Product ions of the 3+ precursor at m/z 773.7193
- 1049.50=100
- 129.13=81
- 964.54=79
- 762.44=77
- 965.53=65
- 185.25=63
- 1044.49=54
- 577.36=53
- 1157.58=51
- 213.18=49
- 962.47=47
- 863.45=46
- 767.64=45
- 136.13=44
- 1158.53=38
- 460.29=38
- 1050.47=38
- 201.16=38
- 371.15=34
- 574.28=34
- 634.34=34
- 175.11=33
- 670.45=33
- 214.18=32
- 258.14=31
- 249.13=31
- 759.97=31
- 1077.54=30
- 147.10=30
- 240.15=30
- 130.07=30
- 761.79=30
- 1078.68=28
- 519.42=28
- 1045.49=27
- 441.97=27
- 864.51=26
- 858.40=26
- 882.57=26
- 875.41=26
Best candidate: KSEQGLGSAEGLISSLQDSQER
Assignment confidence: 0.90
PTMs: none | Formula: C94H159N29O39 | Monoisotopic mass: 2318.1350 Da | Precursor mass error: +0.5 ppm | From protein: Family with sequence similarity 184, member A (Fam184a, E9PW83) | Position in protein: 564-585 | Residues the ladder does not order: K1-A9, E10-G11, S19-E21
Fragment assignments:
- 1049.50=100 (y9)
- 129.13=81 (?)
- 964.54=79 (?)
- 762.44=77 (y6)
- 965.53=65 (?)
- 185.25=63 (?)
- 1044.49=54 (b11)
- 577.36=53 (?)
- 1157.58=51 (b12)
- 213.18=49 (?)
- 962.47=47 (y8)
- 863.45=46 (?)
- 767.64=45 (?)
- 136.13=44 (?)
- 1158.53=38 (b12 M+1)
- 460.29=38 (?)
- 1050.47=38 (y9 M+1)
- 201.16=38 (?)
- 371.15=34 (?)
- 574.28=34 (?)
- 634.34=34 (y5)
- 175.11=33 (y1)
- 670.45=33 (?)
- 214.18=32 (?)
- 258.14=31 (?)
- 249.13=31 (?)
- 759.97=31 (?)
- 1077.54=30 (?)
- 147.10=30 (?)
- 240.15=30 (?)
- 130.07=30 (?)
- 761.79=30 (?)
- 1078.68=28 (?)
- 519.42=28 (y4)
- 1045.49=27 (b11 M+1)
- 441.97=27 (?)
- 864.51=26 (?)
- 858.40=26 (b9)
- 882.57=26 (?)
- 875.41=26 (y7)

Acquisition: Origin (species): Mus musculus. Digestion was done with trypsin. Setup: Orbitrap Fusion Lumos, HCD. Fragment masses are of low resolution, good to about 0.5 m/z.